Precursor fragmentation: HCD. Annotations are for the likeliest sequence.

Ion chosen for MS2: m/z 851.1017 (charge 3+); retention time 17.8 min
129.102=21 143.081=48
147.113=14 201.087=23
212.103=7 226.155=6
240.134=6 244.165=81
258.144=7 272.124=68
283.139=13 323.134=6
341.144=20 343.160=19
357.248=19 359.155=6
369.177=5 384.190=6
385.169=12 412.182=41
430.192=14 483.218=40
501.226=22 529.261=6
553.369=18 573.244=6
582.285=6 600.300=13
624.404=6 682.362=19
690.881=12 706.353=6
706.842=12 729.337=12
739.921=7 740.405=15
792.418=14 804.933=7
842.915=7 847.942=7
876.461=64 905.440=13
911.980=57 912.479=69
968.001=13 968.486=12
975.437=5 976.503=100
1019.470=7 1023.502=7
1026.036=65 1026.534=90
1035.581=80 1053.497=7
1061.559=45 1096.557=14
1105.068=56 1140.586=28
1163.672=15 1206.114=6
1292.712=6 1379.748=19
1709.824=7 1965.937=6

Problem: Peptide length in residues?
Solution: The peptide is 26 residues long.

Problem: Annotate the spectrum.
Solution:
- y1, 147.113
- y2, 244.165
- y3, 357.248
- y5, 553.369
- y6, 624.404
- y10, 1035.581
- y11, 1163.672
- y12, 1292.712
- y13, 1379.748
- y14^2, 739.921
- y16^2, 847.942
- y17^2, 876.461
- y18^2, 911.980
- y19^2, 976.503
- y20^2, 1026.036
- y21^2, 1061.559
- y22^2, 1105.068
- y23^2, 1140.586
- b2, 143.081
- b3, 272.124
- b4, 343.160
- b5, 430.192
- b6, 501.226
- b7, 600.300
- b8, 729.337
- y1-H2O, 129.102
- y2-H2O, 226.155
- y22-NH3^2, 1096.557
- b5-H2O, 412.182
- b6-H2O, 483.218
- b7-H2O, 582.285
- int AE, 201.087
- int EK-H2O, 240.134
- int EK, 258.144
- int PGQ, 283.139
- int AEAS, 359.155
- y18^2 isotope, 912.479
- y20^2 isotope, 1026.534

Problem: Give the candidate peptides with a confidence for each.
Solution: AAEASAVEAGSEVSEKPGQEAPVLPK (99%)

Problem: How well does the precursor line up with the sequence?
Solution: The theoretical value, m/z 851.1011, yields a relative error of +0.8 ppm.